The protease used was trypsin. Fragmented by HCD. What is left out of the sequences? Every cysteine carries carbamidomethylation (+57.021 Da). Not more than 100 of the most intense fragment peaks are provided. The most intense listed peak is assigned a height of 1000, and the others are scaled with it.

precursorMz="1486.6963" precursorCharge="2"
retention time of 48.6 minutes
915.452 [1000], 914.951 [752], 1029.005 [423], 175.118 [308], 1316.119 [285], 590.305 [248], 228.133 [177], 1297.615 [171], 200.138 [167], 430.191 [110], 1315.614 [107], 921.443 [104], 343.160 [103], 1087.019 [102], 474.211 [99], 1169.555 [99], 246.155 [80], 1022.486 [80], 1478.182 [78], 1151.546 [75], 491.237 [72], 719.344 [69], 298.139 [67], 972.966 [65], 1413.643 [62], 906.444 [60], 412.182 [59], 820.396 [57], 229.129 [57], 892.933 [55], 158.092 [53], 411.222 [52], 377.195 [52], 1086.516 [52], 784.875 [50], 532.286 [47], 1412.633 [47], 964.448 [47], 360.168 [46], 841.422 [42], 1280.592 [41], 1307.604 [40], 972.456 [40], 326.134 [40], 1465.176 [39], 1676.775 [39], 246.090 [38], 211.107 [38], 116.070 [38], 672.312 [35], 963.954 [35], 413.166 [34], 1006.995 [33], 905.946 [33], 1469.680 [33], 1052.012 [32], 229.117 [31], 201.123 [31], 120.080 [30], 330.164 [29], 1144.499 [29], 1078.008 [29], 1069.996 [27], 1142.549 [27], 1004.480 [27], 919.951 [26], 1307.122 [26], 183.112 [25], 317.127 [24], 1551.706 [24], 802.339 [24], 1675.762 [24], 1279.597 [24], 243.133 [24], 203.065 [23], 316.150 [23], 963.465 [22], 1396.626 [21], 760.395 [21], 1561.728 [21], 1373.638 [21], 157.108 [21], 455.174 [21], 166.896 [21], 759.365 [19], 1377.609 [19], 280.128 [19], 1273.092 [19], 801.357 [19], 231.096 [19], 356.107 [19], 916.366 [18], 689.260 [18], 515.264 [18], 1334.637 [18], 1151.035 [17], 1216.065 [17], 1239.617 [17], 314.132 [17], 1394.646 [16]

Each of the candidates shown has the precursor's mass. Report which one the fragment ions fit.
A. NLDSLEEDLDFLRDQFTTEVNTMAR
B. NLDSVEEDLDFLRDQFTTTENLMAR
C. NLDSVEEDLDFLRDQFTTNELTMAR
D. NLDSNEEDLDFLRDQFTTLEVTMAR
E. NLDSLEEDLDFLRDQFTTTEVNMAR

E, sequence NLDSLEEDLDFLRDQFTTTEVNMAR.

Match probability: 0.99
Peaks accounted for: 175.12 y1 | 246.16 y2 | 377.20 y3 | 491.24 y4 | 590.31 y5 | 719.34 y6 | 820.40 y7 | 921.44 y8 | 1022.49 y9 | 1169.56 y10 | 1297.62 y11 | 1412.63 y12 | 784.88 y13++ | 841.42 y14++ | 914.95 y15++ | 972.46 y16++ | 1029.01 y17++ | 1086.52 y18++ | 1151.04 y19++ | 1315.61 y22++ | 228.13 b2 | 343.16 b3 | 430.19 b4 | 672.31 b6 | 801.36 b7 | 1144.50 b10 | 1675.76 b14 | 157.11 y1-H2O | 158.09 y1-NH3 | 229.13 y2-NH3 | 360.17 y3-NH3 | 474.21 y4-NH3 | 1004.48 y9-H2O | 1151.55 y10-H2O | 1279.60 y11-H2O | 1280.59 y11-NH3 | 1551.71 y13-NH3 | 905.95 y15-H2O++ | 906.44 y15-NH3++ | 963.47 y16-H2O++ | 963.95 y16-NH3++ | 1078.01 y18-NH3++ | 211.11 b2-NH3 | 326.13 b3-NH3 | 412.18 b4-H2O | 413.17 b4-NH3 | 200.14 a2 | 1478.18 prec-NH3++ | 183.11 internal-SL-H2O | 201.12 internal-SL | 203.07 internal-DS | 229.12 internal-LD | 231.10 internal-TE | 243.13 internal-LE | 246.09 internal-NM | 298.14 internal-LDS-H2O | 316.15 internal-LDS | 317.13 internal-NMA | 330.16 internal-SLE | 532.29 internal-DFLR | 120.08 imm(F) | 915.45 y15++ iso1 | 964.45 y16-NH3++ iso1 | 972.97 y16++ iso1 | 1087.02 y18++ iso1 | 1316.12 y22++ iso1 | 1413.64 y12 iso1 | 1676.78 b14 iso1